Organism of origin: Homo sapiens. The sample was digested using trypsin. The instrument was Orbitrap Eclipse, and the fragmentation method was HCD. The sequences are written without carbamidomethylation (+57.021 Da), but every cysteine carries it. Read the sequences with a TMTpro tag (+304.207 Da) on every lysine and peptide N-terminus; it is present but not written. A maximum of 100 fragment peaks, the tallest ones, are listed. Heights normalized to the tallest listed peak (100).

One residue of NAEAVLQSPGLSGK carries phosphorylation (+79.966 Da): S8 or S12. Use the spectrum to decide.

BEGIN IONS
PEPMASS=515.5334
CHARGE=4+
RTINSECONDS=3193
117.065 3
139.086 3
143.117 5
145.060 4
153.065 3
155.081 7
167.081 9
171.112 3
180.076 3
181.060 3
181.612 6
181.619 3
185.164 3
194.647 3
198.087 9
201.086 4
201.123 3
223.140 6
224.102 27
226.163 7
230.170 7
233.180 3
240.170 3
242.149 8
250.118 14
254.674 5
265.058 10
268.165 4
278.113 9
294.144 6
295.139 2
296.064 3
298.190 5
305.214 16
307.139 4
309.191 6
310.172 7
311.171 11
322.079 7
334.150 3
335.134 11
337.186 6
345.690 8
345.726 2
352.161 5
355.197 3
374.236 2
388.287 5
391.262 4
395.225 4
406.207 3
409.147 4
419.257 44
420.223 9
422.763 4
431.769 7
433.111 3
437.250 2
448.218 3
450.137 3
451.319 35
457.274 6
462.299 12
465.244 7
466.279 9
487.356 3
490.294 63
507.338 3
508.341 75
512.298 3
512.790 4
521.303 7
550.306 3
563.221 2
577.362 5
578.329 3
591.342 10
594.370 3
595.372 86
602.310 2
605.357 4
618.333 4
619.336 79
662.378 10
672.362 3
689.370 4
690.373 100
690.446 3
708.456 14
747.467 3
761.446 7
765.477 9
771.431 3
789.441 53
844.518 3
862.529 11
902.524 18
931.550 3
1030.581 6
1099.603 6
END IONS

Fits S8, not S12: y3 at 595.372, y4 at 708.456 and y6 at 862.529. It is on S8, making the peptide NAEAVLQS[Phospho]PGLSGK.

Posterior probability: 99%
Fragment matches:
117.07  int(SG-CO)
143.12  int(AV-CO)
145.06  int(SG)
155.08  int(PG)
171.11  int(AV)
201.09  int(AE)
201.12  int(LS)
226.16  y1++
242.15  int(LQ)
254.67  y2++
265.06  int(S[Phospho]P)
268.17  int(PGL)
296.06  int(QS[Phospho])
298.19  y3++
305.21  whole tag
322.08  int(S[Phospho]PG)
345.73  y4-H2O++
355.20  int(PGLS)
374.24  y5-H2O++
391.26  a1
409.15  int(LQS[Phospho])
419.26  b1
422.76  y6-H2O++
431.77  y6++
450.14  int(QS[Phospho]PG)
451.32  y1
462.30  a2
466.28  y7-H3PO4++
490.29  b2
508.34  y2
577.36  y3-H2O
591.34  a3
595.37  y3
602.31  b3-NH3
619.34  b3
662.38  a4
672.36  b4-H2O
690.37  b4
690.45  y4-H2O
708.46  y4
747.47  y5-H2O
761.45  a5
765.48  y5
771.43  b5-H2O
789.44  b5
844.52  y6-H2O
862.53  y6
902.52  b6
931.55  y7-H3PO4
1030.58  b7
1099.60  b8-H3PO4